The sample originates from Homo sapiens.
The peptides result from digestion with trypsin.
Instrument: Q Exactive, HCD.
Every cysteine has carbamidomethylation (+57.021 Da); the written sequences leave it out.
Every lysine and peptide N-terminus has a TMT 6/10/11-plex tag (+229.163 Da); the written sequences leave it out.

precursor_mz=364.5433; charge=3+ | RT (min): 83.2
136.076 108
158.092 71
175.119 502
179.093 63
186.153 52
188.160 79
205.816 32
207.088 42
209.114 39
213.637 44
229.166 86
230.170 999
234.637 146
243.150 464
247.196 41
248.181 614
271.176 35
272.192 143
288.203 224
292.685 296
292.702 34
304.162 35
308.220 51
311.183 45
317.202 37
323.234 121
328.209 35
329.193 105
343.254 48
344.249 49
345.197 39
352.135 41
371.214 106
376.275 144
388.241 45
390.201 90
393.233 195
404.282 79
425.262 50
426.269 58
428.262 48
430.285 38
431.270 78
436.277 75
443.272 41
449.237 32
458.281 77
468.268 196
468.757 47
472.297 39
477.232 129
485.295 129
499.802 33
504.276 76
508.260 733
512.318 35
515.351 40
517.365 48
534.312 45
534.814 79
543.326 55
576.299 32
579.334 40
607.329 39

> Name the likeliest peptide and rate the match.
YDVPGRR (probable, 95%)

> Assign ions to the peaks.
230.170 -> intact tag | 508.260 -> b2 | 175.119 -> y1 | 243.150 -> y4++ | 292.685 -> y5++ | 468.268 -> y4-NH3 | 393.233 -> b1 | 234.637 -> y4-NH3++ | 485.295 -> y4 | 136.076 -> Imm-Y | 371.214 -> y3-NH3 | 158.092 -> y1-NH3 | 311.183 -> internal PGR | 388.241 -> y3 | 579.334 -> a3 | 607.329 -> b3